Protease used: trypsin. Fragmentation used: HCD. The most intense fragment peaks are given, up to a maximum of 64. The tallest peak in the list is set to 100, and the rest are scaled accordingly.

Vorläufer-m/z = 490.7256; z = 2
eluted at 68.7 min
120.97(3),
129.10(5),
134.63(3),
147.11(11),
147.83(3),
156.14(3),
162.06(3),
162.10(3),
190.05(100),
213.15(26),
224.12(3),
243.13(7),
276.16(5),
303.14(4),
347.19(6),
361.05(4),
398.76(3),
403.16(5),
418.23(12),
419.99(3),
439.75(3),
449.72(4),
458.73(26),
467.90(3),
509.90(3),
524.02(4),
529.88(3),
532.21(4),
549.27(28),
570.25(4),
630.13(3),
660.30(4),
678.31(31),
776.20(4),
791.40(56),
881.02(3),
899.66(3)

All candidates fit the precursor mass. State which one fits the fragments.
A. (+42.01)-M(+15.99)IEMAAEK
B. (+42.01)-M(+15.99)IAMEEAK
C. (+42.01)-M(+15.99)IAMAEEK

A

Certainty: 0.99
Peak labels:
- b1, 190.05
- y7, 791.40
- y6, 678.31
- y5, 549.27
- precursor-CH4SO++, 458.73
- y4, 418.23
- y1, 147.11
- internal-IE, 243.13
- y3, 347.19
- internal-EMAA, 403.16
- y1-H2O, 129.10
- y2, 276.16
- b2, 303.14
- y6-H2O, 660.30
- a1, 162.06